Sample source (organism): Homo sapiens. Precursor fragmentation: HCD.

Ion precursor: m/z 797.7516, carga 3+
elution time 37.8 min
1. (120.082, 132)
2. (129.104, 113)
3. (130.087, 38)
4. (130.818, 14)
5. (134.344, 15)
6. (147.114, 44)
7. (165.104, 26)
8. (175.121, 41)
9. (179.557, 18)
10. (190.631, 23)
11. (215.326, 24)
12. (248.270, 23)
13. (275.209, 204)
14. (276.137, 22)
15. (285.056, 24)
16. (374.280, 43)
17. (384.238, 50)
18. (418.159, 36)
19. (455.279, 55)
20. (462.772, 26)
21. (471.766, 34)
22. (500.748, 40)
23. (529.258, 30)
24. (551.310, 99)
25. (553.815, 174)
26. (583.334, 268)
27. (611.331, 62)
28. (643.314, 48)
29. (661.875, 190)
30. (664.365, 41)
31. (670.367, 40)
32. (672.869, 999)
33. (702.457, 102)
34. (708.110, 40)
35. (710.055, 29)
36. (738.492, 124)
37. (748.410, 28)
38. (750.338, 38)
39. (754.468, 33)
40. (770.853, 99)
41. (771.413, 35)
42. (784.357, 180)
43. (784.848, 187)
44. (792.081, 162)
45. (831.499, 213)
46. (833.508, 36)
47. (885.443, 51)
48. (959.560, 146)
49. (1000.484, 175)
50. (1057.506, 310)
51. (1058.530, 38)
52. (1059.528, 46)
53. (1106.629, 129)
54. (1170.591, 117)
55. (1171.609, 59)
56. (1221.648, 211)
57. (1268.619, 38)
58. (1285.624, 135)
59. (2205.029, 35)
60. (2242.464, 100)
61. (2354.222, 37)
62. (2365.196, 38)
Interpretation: RVQAQSTNDGLDFQESQLVKK
Confidence: 0.99
Mods: none | Elemental formula: C101H167N31O36 | Calculated mass: 2390.2190 Da | Share of listed intensity explained: 54% | Bond coverage: 15 of 20 | Protein match: Sialidase-2 (NEU2, Q9Y3R4) | Location: 243-263 | Taxon: Homo sapiens | Precursor neutral mass: 2390.233 Da | Residues whose order the peaks leave open: R1-Q3, N8-D9, S16-L18
Peak assignments:
  120.082 imm(F)
  129.104 y1-H2O
  130.087 y1-NH3
  147.114 y1
  275.209 y2
  276.137 int. FQ
  374.280 y3
  384.238 b3
  418.159 int. STND
  455.279 b4
  471.766 y8-NH3 2+
  500.748 b9 2+
  529.258 b10 2+
  553.815 y9 2+
  583.334 b5
  611.331 y10 2+
  643.314 b12 2+
  670.367 b6
  702.457 y6
  771.413 b7
  792.081 precursor-NH3 3+
  831.499 y7
  959.560 y8
  1000.484 b9
  1057.506 b10
  1059.528 y19-H2O 2+
  1106.629 y9
  1170.591 b11
  1221.648 y10
  1285.624 b12